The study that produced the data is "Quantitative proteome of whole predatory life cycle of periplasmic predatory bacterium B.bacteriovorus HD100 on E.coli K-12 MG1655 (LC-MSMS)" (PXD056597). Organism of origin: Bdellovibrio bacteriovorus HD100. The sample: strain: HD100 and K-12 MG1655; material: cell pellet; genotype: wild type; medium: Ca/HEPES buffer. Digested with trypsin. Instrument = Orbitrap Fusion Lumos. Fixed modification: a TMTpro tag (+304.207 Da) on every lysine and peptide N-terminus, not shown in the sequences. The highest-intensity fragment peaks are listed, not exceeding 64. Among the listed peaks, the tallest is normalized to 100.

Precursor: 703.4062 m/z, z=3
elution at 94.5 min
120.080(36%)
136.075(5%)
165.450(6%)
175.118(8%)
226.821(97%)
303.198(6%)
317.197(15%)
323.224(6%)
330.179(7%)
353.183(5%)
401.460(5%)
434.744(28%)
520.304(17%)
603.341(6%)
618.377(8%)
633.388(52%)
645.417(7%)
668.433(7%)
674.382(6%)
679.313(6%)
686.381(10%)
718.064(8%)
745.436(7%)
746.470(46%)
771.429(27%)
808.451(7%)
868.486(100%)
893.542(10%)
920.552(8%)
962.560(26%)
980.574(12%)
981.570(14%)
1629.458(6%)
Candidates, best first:
1. NTLLFSFLPPASVLER (99%)
Modified residues: only the fixed ones; Chemical formula: C93[13C]7H159N21[15N]2O26; Calculated mass: 2107.2002 Da; Intensity explained: 64%; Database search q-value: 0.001; Protein match: Hxdroxypyruvate reductase (Bd3195, Q6MIG3); Residues: 3-18; Protein's organism: Bdellovibrio bacteriovorus; Observed mass: 2107.197 Da; Order taken from the database: N1-T2, S12-E15
Ions assigned:
immonium F	120.080
y1	175.118
PPAS internal	353.183
y8²⁺	434.744
b2	520.304
y5	603.341
b3	633.388
y6	674.382
b4	746.470
y7	771.429
y8	868.486
b5	893.542
b6-H2O	962.560
b6	980.574
y9	981.570